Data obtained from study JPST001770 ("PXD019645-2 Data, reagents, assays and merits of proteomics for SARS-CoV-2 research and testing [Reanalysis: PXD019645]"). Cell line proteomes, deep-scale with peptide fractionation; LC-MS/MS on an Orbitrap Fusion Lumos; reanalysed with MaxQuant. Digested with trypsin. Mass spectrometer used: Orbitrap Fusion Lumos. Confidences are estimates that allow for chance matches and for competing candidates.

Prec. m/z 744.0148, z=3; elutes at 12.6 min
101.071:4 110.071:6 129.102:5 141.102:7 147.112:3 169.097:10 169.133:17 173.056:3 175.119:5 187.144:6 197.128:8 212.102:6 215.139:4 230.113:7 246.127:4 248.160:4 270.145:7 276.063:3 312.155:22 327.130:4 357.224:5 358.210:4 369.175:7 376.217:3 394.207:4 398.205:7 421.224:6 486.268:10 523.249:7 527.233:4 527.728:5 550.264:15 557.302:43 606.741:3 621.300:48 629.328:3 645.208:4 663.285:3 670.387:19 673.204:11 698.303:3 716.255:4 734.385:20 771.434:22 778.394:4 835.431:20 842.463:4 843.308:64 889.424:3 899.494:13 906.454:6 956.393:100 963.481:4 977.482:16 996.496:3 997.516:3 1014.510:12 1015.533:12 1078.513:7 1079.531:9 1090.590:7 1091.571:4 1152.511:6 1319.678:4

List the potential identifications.
DC(+57.02)MEHAVLPVDGATLAEVM(+15.99)R (confidence 0.99)

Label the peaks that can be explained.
[(175.119, "y1"), (421.224, "y3"), (550.264, "y4"), (621.300, "y5"), (734.385, "y6"), (835.431, "y7"), (963.481, "y9"), (1078.513, "y10"), (276.063, "b2"), (673.204, "b5"), (843.308, "b7"), (956.393, "b8"), (1152.511, "b10"), (698.303, "b13(2+)"), (357.224, "y3-CH4SO"), (486.268, "y4-CH4SO"), (557.302, "y5-CH4SO"), (670.387, "y6-CH4SO"), (771.434, "y7-CH4SO"), (899.494, "y9-CH4SO"), (645.208, "a5"), (169.133, "internal PV-CO"), (173.056, "internal DG"), (187.144, "internal TL-CO"), (197.128, "internal PV"), (212.102, "internal GAT-H2O"), (215.139, "internal TL"), (230.113, "internal GAT"), (312.155, "internal PVD"), (369.175, "internal PVDG"), (110.071, "imm(H)")]

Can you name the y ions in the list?
y1, y3, y4, y5, y6, y7, y9 and y10.

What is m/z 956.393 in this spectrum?
m/z 956.393 is identified as b8, representing the first 8 residues (DCMEHAVL), charge 1+.

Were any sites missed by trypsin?
No, none.

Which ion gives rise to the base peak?
m/z 956.393 is due to b8, that is, the first 8 residues (DCMEHAVL), charge 1+.